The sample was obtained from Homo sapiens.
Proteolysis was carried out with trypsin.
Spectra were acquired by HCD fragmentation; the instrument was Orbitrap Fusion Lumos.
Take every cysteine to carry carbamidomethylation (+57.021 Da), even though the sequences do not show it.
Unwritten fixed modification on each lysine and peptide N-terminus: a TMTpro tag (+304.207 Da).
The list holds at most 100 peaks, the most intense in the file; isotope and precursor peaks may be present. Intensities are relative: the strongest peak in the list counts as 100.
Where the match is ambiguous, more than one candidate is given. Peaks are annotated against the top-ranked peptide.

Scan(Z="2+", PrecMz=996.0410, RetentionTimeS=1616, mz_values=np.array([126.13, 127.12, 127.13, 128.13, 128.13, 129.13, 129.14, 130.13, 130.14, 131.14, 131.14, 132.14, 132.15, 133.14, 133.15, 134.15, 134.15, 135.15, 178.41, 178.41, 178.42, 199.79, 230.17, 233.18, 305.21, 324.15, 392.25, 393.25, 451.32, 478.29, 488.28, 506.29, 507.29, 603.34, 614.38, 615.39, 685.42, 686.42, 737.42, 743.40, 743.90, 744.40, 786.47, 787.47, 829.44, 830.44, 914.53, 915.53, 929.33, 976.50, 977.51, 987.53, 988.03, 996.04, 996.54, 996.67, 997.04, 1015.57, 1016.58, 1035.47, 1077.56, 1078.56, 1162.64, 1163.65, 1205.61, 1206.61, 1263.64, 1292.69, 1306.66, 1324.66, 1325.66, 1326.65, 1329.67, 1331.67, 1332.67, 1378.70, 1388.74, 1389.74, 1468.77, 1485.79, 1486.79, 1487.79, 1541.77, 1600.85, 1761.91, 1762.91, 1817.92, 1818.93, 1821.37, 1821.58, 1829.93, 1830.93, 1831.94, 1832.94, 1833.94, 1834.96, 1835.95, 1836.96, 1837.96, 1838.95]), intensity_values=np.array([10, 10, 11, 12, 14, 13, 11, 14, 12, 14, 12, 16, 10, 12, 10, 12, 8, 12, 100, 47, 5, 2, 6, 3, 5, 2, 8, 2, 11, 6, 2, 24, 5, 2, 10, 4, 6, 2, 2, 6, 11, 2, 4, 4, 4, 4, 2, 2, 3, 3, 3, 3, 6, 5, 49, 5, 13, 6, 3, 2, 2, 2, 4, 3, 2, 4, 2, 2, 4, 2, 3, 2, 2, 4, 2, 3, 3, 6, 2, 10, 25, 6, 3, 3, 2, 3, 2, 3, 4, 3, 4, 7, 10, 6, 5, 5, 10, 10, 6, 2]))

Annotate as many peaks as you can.
451.32 → y1 +K
614.38 → y2 +Y
685.42 → y3 +A
786.47 → y4 +T
914.53 → y5 +Q
1015.57 → y6 +T
1162.64 → y7 +F
1388.74 → y9 +PE
1485.79 → y10 +P
743.40 → y10^2
392.25 → b1 +S
506.29 → b2 +N
603.34 → b3 +P
829.44 → b5 +PE
976.50 → b6 +F
1077.56 → b7 +T
1205.61 → b8 +Q
1306.66 → b9 +T
1468.77 → y10-17
488.28 → b2-18
478.29 → a2
987.53 → precursor-17^2
996.04 → precursor^2
324.15 → int PPE
305.21 → tag ion
126.13 → reporter ion
127.12 → reporter ion
127.13 → reporter ion
128.13 → reporter ion
128.13 → reporter ion
129.13 → reporter ion
129.14 → reporter ion
130.13 → reporter ion
130.14 → reporter ion
131.14 → reporter ion
131.14 → reporter ion
132.14 → reporter ion
132.15 → reporter ion
133.14 → reporter ion
133.15 → reporter ion
134.15 → reporter ion
134.15 → reporter ion
135.15 → reporter ion
393.25 → b1 iso1
507.29 → b2 iso1
615.39 → y2 iso1
686.42 → y3 iso1
915.53 → y5 iso1
977.51 → b6 iso1
988.03 → precursor-17^2 iso1
1016.58 → y6 iso1
1078.56 → b7 iso1
1163.65 → y7 iso1

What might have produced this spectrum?
- SNPPEFTQTAYK 0.99

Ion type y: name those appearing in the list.
y1, y2, y3, y4, y5, y6, y7, y9 and y10.

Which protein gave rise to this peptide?
Protocadherin Fat 1 (FAT1, Q14517), residues 458 to 469.